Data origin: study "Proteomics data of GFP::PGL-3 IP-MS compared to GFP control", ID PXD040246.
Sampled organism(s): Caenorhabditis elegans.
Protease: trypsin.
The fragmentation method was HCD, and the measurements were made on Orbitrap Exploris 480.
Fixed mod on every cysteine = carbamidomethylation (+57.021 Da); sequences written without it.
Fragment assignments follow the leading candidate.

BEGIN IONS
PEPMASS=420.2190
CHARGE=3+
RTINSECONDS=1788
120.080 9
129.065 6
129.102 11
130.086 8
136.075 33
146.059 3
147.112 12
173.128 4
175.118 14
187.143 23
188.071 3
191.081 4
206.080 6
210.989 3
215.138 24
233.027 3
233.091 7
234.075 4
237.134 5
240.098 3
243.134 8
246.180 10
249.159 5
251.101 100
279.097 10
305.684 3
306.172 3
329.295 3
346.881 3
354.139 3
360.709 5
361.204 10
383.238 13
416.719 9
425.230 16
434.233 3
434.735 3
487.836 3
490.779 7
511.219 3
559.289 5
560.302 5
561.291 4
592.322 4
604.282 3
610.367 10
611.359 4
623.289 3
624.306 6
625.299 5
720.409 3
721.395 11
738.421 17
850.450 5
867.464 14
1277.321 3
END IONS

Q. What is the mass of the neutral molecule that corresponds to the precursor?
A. Computed: 1257.635 Da. Method: (m/z − 1.00728) × 3.

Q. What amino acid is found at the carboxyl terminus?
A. K, lysine.

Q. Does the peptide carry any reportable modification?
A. Negative.

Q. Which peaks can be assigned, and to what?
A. 147.112 [y1 +K], 246.180 [y2 +V], 383.238 [y3 +H], 610.367 [y5 +NL], 305.684 [y5 2+], 738.421 [y6 +Q], 867.464 [y7 +E], 434.233 [y7 2+], 490.779 [y8 2+ +L], 279.097 [b2 +DY], 129.102 [y1-H2O], 130.086 [y1-NH3], 721.395 [y6-NH3], 361.204 [y6-NH3 2+], 850.450 [y7-NH3], 425.230 [y7-H2O 2+], 251.101 [a2], 215.138 [int LE-CO], 237.134 [int HV], 243.134 [int LE], 136.075 [imm(Y)], 434.735 [y7 2+ 13C]

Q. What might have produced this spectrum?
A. DYLEQNLHVK [0.99]

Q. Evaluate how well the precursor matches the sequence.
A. We calculate m/z 420.2191, so the error is -0.1 ppm.

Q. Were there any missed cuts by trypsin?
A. The peptide contains none.

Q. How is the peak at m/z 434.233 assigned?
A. The peak at m/z 434.233 is y7 2+: the last 7 residues (EQNLHVK), charge 2+.